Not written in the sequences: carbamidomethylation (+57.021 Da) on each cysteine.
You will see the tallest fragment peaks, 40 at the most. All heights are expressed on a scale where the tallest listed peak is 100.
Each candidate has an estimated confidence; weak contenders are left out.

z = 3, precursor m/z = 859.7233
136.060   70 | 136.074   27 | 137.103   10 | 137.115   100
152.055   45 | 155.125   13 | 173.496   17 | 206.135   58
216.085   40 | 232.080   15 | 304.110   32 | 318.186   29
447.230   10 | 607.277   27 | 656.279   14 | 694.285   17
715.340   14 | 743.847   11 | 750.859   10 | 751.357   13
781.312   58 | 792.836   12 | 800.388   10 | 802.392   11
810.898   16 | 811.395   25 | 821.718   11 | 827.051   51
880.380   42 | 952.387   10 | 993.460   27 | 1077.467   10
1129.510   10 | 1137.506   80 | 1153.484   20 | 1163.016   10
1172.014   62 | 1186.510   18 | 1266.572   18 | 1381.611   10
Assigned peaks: {"y1-H2O": 137.12, "y19 2+": 1137.51, "y20-H3PO4 2+": 1172.01, "y6": 781.31, "b2-H3PO4": 206.14, "p-H3PO4 3+": 827.05, "y7": 880.38, "b2": 304.11, "y2": 318.19, "Y immonium": 136.07, "y8": 993.46, "y9": 1153.48, "y10": 1266.57, "y5": 694.29, "b11 2+": 656.28, "y1": 155.13, "b13 2+": 792.84, "b13-H3PO4 2+": 743.85, "y3": 447.23, "b20-H3PO4 2+": 1163.02, "b14-H3PO4 2+": 800.39, "y11": 1381.61}
Matches:
1. K(+8)S(ph)PSEAR(+10)QDVDLCLVSSCEYK(+8) 0.95
Chemical formula: C84[13C]18H168N21[15N]8O41PS2
Explained intensity: 66%
Species: Homo sapiens

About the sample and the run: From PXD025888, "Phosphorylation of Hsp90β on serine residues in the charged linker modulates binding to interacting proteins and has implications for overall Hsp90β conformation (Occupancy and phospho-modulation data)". Organism(s): Homo sapiens. Instrument = Orbitrap Fusion.